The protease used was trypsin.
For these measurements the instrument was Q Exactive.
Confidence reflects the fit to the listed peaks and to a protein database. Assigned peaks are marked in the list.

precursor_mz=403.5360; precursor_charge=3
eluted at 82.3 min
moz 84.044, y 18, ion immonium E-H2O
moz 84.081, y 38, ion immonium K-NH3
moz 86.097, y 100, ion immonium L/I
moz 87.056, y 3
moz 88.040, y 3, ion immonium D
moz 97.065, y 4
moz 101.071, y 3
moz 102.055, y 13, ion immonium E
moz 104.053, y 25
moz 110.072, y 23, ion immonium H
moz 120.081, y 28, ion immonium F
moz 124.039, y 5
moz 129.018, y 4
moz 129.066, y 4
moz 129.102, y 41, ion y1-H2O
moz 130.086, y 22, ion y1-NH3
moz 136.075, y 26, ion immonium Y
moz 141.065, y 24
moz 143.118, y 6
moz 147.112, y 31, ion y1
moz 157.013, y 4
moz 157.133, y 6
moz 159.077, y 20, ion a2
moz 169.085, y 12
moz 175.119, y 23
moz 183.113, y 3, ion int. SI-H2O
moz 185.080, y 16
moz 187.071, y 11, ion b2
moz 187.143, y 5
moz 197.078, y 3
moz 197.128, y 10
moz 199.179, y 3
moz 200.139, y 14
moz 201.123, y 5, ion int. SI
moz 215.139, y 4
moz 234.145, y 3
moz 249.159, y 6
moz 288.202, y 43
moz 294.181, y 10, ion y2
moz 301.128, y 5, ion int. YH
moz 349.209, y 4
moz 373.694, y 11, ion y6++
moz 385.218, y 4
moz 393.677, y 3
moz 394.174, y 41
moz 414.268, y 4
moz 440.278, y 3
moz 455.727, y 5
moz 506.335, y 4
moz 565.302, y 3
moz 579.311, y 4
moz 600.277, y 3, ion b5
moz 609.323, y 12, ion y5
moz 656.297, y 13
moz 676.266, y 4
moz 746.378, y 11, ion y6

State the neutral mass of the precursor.
The neutral mass is 1207.586 Da, from (m/z − 1.00728) × 3.

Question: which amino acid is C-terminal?
Lysine, written K.

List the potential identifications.
GELYHDSIFK
Match confidence: confident

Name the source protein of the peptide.
GTPase-activating protein GYP6 (GYP6, P32806), residues 26 to 35.

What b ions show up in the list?
b2 and b5.

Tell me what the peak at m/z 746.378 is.
m/z: 746.378 | Ion: y6 | Description: the last 6 residues (HDSIFK), charge 1+

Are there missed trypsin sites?
None.